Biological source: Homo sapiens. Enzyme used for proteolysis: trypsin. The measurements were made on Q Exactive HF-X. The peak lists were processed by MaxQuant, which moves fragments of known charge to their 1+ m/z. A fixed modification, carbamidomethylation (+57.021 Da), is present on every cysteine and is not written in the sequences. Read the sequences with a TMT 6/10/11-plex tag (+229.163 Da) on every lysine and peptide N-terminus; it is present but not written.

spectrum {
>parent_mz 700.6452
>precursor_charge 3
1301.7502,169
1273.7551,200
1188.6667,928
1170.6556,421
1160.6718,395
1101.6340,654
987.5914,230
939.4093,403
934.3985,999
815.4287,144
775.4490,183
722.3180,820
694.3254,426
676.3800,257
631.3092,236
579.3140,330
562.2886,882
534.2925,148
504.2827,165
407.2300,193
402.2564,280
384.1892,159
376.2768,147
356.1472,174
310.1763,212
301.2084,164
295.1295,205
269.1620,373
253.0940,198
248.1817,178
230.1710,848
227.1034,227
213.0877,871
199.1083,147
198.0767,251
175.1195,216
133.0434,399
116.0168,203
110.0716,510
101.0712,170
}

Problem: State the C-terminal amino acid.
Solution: L/I = leucine or isoleucine.

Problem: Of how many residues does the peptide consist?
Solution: 16 residues long.

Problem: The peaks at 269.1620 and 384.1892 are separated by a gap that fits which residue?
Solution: Between the peaks lies a gap of 115.0272, matching aspartate (D), for which the residue mass is 115.0269.

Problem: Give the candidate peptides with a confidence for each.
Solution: ATCCPDVQPEEAEDHL (confident, 99%)

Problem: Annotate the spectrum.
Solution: 101.0712 (immonium Q); 110.0716 (immonium H); 133.0434 (immonium C(cam)); 230.1710 (cleaved tag); 269.1620 (y2); 301.2084 (b1); 356.1472 (int PEE); 384.1892 (y3); 402.2564 (b2); 534.2925 (a3); 562.2886 (b3); 694.3254 (a4); 722.3180 (b4); 934.3985 (b6); 939.4093 (y8)

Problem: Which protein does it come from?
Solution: GEM-interacting protein (GMIP, Q9P107), residues 955 to 970.

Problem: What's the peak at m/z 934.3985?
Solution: m/z 934.3985 corresponds to b6, i.e. the first 6 residues (ATCCPD), charge 1+.

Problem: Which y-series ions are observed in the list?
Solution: y2, y3 and y8.